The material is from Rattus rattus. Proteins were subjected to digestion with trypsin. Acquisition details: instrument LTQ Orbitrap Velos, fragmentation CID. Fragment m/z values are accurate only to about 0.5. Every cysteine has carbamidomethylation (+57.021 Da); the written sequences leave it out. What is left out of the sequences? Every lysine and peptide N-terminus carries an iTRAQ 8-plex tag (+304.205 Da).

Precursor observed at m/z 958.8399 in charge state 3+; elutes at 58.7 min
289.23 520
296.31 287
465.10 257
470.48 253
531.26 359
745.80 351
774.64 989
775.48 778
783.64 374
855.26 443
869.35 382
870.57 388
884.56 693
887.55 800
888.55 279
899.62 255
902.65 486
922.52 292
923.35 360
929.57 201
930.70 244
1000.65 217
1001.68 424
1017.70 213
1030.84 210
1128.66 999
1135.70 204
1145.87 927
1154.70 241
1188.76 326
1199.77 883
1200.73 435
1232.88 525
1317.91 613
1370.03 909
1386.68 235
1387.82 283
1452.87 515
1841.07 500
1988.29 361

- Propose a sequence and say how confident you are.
  VTDYFVVAGLTDTSTLLDQEINR, 0.99

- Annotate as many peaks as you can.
  289.23 [y2], 531.26 [y4], 774.64 [y6], 887.55 [y7], 1000.65 [y8], 1188.76 [y10], 923.35 [y17 2+], 783.64 [b4], 930.70 [b5], 1199.77 [b8], 1370.03 [b10], 1988.29 [b16], 1386.68 [y12-H2O], 1387.82 [y12-NH3], 888.55 [y7 M+1], 1200.73 [b8 M+1]